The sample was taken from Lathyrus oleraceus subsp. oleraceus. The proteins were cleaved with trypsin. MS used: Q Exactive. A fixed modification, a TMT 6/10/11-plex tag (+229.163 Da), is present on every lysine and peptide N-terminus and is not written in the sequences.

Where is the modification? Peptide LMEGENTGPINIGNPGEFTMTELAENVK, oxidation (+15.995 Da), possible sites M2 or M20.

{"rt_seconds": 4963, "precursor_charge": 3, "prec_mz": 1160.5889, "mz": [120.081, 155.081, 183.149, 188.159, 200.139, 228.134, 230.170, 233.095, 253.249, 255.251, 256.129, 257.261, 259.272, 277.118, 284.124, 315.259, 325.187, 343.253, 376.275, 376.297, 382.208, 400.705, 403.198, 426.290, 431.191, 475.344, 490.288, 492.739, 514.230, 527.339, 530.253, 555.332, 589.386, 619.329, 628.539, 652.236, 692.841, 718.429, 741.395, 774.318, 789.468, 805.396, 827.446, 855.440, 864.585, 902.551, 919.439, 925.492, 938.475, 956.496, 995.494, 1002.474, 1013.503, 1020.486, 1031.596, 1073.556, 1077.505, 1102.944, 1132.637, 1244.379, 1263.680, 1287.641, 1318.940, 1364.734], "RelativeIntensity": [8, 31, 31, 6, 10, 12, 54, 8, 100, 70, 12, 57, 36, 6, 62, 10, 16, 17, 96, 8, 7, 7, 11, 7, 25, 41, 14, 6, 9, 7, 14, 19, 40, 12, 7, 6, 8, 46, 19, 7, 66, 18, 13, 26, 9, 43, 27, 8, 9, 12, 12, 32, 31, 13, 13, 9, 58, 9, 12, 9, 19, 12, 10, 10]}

The modification sits at M2, so the peptide is LM[Oxidation]EGENTGPINIGNPGEFTMTELAENVK. The assignment to M2 agrees with b6 at 919.439, b8 at 1077.505 and y9 at 1263.680, while the assignment to M20 does not.

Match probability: 99%
Peak labels:
120.081,Imm-F
155.081,int. GP
200.139,int. IN-CO
228.134,int. IN
230.170,intact tag
233.095,int. TM
256.129,int. TGP
277.118,int. EF
284.124,int. PGE
315.259,a1
325.187,int. PIN
343.253,b1
376.275,y1
382.208,int. GPIN
426.290,b2-CH4SO
431.191,int. PGEF
475.344,y2
490.288,b2
555.332,b3-CH4SO
589.386,y3
619.329,b3
718.429,y4
741.395,b5-CH4SO
789.468,y5
805.396,b5
855.440,b6-CH4SO
902.551,y6
919.439,b6
1002.474,b7-H2O
1013.503,b8-CH4SO
1020.486,b7
1031.596,y7
1077.505,b8
1132.637,y8
1263.680,y9
1287.641,b10
1364.734,y10